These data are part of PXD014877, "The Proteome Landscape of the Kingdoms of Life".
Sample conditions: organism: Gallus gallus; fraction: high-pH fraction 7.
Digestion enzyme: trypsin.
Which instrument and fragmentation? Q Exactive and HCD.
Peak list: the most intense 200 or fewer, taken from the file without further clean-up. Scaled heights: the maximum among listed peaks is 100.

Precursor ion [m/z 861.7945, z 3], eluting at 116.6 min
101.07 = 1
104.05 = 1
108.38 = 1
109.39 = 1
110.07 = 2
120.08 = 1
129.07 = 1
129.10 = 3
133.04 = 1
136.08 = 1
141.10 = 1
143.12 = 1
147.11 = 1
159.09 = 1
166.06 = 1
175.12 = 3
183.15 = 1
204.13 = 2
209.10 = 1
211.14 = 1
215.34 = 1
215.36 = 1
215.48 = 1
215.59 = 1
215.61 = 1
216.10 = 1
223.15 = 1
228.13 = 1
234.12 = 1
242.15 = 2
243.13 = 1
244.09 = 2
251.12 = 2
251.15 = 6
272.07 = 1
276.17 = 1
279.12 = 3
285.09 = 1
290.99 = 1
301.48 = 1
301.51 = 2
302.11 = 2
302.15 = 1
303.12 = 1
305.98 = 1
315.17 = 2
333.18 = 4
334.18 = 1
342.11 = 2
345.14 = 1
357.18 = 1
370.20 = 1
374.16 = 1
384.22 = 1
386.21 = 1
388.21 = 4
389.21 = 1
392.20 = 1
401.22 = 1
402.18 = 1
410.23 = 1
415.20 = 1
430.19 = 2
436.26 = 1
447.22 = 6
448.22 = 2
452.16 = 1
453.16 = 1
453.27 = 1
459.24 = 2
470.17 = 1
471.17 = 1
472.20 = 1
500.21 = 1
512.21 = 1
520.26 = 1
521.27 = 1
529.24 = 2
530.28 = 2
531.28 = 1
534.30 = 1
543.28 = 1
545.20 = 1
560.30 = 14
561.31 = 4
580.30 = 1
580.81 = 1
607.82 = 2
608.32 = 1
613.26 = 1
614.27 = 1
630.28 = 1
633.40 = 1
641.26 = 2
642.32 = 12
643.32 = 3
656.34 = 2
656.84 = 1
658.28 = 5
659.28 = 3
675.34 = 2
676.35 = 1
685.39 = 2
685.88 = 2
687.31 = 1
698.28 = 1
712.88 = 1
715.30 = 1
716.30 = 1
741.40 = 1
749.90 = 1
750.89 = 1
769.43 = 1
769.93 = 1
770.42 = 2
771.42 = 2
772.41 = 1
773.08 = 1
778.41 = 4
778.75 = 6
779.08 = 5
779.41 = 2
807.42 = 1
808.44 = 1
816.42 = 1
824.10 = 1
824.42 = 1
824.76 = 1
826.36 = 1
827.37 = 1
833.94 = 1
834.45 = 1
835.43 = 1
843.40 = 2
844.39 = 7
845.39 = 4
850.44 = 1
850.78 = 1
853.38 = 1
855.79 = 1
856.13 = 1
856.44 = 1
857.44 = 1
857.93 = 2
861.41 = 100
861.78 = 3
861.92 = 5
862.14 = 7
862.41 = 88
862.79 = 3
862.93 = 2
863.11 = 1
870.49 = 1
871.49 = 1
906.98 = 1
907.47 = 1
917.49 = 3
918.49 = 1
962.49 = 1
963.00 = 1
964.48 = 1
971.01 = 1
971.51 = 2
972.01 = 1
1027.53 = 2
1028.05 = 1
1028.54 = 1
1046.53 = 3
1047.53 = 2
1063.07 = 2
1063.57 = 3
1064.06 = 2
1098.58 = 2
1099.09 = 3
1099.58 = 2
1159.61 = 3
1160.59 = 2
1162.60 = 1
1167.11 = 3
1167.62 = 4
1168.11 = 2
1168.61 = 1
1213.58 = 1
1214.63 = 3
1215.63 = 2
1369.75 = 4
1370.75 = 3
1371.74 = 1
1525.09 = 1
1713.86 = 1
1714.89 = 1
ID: LHHAAIQVTNEPILEFKPGSPER (0.99)
Monoisotopic mass: 2582.3605 Da; From protein: Multifunctional fusion protein (ALDH4A1, A0A1D5PXI1); Cleavage: one end was not made by the enzyme; Stretches of unproven order: T9-N10, P18-S20, P21-E22
Matched peaks: y(1) 175.12, y(3) 401.22, y(6) 642.32, y(7) 770.42, y(8) 917.49, y(9) 1046.53, y(10) 1159.61, y(10)^2 580.30, y(12) 1369.75, y(12)^2 685.39, y(13)^2 749.90, y(15) 1713.86, y(15)^2 857.44, y(16)^2 906.98, y(17)^2 971.01, y(18)^2 1027.53, y(19)^2 1063.07, y(20)^2 1098.58, y(21)^2 1167.11, y(21)^3 778.41, y(22)^3 824.10, b(2) 251.15, b(3) 388.21, b(4) 459.24, b(5) 530.28, b(7) 771.42, b(7)^2 386.21, b(8) 870.49, b(11) 1214.63, b(11)^2 607.82, b(12)^2 656.34, b(13)^2 712.88, b(14)^2 769.43, b(15)^2 833.94, b(16)^2 907.47, b(17)^2 971.51, y(13)-NH3^2 741.40, y(17)-NH3^2 962.49, b(3)-H2O 370.20, a(2) 223.15, p-H2O^3 855.79, p-NH3^3 856.13, internal PI-CO 183.15, internal HA 209.10, internal PI 211.14, internal TN 216.10, internal QV 228.13, internal IQ 242.15, internal LE 243.13, internal NE 244.09, internal FK 276.17, internal VTN 315.17, internal TNE 345.14, internal AAIQ 384.22, internal EPIL 453.27, imm Q 101.07, imm H 110.07, imm F 120.08, b(3) isotope 389.21, b(5) isotope 531.28, b(11)^2 isotope 608.32, y(6) isotope 643.32, b(12)^2 isotope 656.84, b(14)^2 isotope 769.93, y(21)^3 isotope 778.75, y(21)^3 2nd isotope 779.08, y(21)^3 3rd isotope 779.41, y(22)^3 isotope 824.42, y(22)^3 2nd isotope 824.76, b(8) isotope 871.49, y(8) isotope 918.49, y(17)-NH3^2 isotope 963.00, b(17)^2 isotope 972.01, y(9) isotope 1047.53, y(19)^2 isotope 1063.57, y(19)^2 2nd isotope 1064.06, y(21)^2 isotope 1167.62, y(21)^2 2nd isotope 1168.11, y(21)^2 3rd isotope 1168.61, b(11) isotope 1215.63, y(12) isotope 1370.75